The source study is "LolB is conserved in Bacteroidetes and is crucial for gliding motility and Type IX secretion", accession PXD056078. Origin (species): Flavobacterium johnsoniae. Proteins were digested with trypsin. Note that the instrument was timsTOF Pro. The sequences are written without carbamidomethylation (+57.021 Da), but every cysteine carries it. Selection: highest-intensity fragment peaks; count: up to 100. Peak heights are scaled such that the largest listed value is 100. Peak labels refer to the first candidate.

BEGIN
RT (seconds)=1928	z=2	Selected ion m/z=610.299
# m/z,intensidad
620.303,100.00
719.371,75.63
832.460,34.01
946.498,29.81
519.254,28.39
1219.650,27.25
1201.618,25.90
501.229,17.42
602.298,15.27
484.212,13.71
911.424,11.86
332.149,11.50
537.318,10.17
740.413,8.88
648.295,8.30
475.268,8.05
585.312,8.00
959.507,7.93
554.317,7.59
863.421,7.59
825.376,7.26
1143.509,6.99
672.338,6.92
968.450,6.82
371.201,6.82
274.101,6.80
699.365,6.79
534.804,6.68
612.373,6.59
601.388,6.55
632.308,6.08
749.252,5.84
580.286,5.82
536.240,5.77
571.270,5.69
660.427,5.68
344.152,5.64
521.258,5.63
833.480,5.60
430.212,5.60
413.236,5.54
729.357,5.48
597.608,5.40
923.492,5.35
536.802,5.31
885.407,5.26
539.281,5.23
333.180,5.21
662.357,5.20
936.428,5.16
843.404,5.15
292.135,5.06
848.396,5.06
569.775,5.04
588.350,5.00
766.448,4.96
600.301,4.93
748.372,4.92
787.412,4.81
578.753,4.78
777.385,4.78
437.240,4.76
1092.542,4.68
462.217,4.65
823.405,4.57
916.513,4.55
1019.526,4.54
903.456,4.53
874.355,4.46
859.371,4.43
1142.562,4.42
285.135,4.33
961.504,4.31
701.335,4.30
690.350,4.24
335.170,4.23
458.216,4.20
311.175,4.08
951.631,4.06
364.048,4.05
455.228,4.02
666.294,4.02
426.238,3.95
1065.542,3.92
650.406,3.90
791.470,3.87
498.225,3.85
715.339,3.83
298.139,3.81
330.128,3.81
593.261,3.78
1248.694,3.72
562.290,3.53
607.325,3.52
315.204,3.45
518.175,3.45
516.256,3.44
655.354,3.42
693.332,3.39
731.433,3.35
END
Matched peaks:
m/z 333.180: y3+ +ADK
m/z 519.254: y4+ +W
m/z 620.303: y5+ +T
m/z 719.371: y6+ +V
m/z 832.460: y7+ +L
m/z 946.498: y8+ +N
m/z 274.101: b3+ +SGE
m/z 501.229: b5+ +NL
m/z 600.301: b6+ +V
m/z 701.335: b7+ +T
m/z 602.298: y5-H2O+
m/z 484.212: b5-NH3+
Best match: SGENLVTWADK
Match confidence: very strong, 99%
PTMs: none; Chemical formula: C53H82N14O19; Theoretical neutral mass: 1218.5881 Da; Intensity explained: 40%; Bond coverage: 6 of 10; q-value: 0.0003; Specificity: one end was not made by the enzyme; Order taken from the database: S1-E3, A9-K11